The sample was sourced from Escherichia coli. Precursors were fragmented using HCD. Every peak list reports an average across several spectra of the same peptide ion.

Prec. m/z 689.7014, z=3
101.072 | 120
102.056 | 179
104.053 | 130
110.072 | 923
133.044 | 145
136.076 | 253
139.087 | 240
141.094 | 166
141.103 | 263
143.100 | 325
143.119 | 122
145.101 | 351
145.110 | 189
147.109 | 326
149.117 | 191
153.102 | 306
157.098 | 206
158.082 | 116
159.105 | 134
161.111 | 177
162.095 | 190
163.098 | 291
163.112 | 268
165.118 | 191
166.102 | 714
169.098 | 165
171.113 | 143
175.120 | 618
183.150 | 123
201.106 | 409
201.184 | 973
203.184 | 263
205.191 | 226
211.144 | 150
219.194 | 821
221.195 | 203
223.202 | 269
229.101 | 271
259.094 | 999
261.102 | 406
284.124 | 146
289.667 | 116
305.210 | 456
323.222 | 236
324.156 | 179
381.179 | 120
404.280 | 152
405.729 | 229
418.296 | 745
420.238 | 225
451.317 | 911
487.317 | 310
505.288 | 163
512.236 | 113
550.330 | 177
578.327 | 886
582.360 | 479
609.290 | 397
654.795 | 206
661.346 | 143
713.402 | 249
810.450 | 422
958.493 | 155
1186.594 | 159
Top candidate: [iTRAQ8plex]-IC[Carbamidomethyl]PPEGLDAPMMK[iTRAQ8plex]
Probability correct: 99%
Chemical formula: C76[13C]14H151N21[15N]2O25S3; Explained intensity: 31%; Protein: D-2-hydroxyglutarate dehydrogenase (ydiJ, P77748); Taxon: Escherichia coli; Order not fixed by the main ion series: P3-G6, L7-D8
Peaks accounted for: 451.317 is y1 | 582.360 is y2 | 713.402 is y3 | 810.450 is y4 | 405.729 is y4²⁺ | 418.296 is b1 | 578.327 is b2 | 958.493 is b6 | 1186.594 is b8 | 550.330 is a2 | 284.124 is int PEG | 324.156 is int PPE | 381.179 is int PPEG | 512.236 is int PEGLD | 609.290 is int PPEGLD | 102.056 is imm. E | 104.053 is imm. M | 133.044 is imm. C(cam) | 305.210 is tag ion